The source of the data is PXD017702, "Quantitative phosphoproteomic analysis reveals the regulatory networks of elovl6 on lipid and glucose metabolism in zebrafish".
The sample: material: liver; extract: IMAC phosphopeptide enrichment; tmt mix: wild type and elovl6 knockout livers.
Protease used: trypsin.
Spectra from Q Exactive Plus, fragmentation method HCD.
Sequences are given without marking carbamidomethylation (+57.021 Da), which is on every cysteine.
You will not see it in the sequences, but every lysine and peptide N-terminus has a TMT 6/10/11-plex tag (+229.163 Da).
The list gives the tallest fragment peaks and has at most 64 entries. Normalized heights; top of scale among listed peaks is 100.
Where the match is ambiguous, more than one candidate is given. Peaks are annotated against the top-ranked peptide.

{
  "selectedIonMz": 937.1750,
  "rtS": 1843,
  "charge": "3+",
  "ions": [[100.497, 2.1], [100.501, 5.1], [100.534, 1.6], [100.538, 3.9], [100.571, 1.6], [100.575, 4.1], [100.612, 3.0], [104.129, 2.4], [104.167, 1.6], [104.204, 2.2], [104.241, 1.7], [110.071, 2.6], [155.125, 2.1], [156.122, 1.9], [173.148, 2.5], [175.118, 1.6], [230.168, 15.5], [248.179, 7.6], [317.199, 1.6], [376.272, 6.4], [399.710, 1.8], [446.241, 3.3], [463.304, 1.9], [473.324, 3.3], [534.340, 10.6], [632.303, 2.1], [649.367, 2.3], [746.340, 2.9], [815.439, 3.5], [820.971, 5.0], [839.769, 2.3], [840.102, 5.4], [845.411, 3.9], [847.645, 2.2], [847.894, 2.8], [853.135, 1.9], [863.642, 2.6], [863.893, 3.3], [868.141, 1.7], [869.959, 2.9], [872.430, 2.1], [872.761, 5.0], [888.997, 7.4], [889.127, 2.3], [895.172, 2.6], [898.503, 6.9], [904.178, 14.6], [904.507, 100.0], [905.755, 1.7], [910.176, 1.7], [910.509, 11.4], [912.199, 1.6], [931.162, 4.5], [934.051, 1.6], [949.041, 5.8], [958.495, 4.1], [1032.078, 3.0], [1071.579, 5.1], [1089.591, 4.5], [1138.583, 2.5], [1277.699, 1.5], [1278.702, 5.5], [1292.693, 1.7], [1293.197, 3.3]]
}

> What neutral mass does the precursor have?
Computed: 2808.503 Da. Method: (m/z − 1.00728) × 3.

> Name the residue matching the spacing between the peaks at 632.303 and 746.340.
Delta = 114.037; match: asparagine (N) (residue mass 114.043).

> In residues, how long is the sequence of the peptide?
20 residues in total.

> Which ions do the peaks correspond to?
y1 +K (376.272); y2 +S (463.304); y3 +A (534.340); y4 +D (649.367); y12^2 (869.959); y16^2 (1089.591); b1 +S (317.199); b2 +E (446.241); b4 +GE (632.303); b5 +N (746.340); b6 +V (845.411); b7 +I (958.495); b8 +L (1071.579); b14^2 (949.041); b17^2 +PS[Phospho]D (1138.583); y6-H3PO4 (815.439); y12-H3PO4^2 (820.971); y14-H3PO4^2 (934.051); b16-H3PO4^2 (1032.078); parent-H3PO4^3 (904.507); parent-H2O^3 (931.162); whole tag (230.168)

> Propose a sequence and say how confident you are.
SEGENVILPGTGKRPS[Phospho]DASK
Certainty: 98%

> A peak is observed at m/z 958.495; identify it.
m/z 958.495 represents b7, namely the first 7 residues (SEGENVI), charge 1+.